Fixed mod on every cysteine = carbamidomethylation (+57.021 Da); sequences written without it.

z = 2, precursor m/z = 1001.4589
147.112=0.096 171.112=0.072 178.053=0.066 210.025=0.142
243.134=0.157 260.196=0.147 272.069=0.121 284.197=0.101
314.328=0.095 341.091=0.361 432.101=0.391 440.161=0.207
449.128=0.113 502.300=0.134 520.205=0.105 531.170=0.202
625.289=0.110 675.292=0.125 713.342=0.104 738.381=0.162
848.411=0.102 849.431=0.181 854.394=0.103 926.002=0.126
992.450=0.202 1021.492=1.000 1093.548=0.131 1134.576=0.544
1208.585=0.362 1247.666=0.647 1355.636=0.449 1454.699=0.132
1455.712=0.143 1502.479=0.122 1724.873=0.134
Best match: QCCVVFDFANDALSDLK - probable, 90%
Mods: only the fixed ones | Molecular formula: C86H132N22O29S2 | Monoisotopic mass: 2000.8972 Da | Precursor error: +3.0 ppm | Intensity explained: 35% | Cleavages seen: 7 of 16 | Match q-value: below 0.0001 | Measured neutral mass: 2000.903 Da
Peaks accounted for:
y1+ 147.112
y2+ 260.196
y10+ 1093.548
y11+ 1208.585
y12+ 1355.636
y13+ 1454.699
b3+ 449.128
y15-H2O++ 848.411
b2-NH3+ 272.069
b3-NH3+ 432.101
b4-NH3+ 531.170
p-H2O++ 992.450
y13+ isotope 1455.712

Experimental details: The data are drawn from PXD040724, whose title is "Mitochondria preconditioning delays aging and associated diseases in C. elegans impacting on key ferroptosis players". Material from Caenorhabditis elegans was analysed. About 4000 worms per sample lysed with a TissueLyser II, in-solution tryptic digestion, micro-SPE clean-up, LC-MS/MS on a Q Exactive. Conditions of this sample: material: whole worms; extract: tryptic digest of worm lysate. Proteins were digested with trypsin. The instrument used was Q Exactive.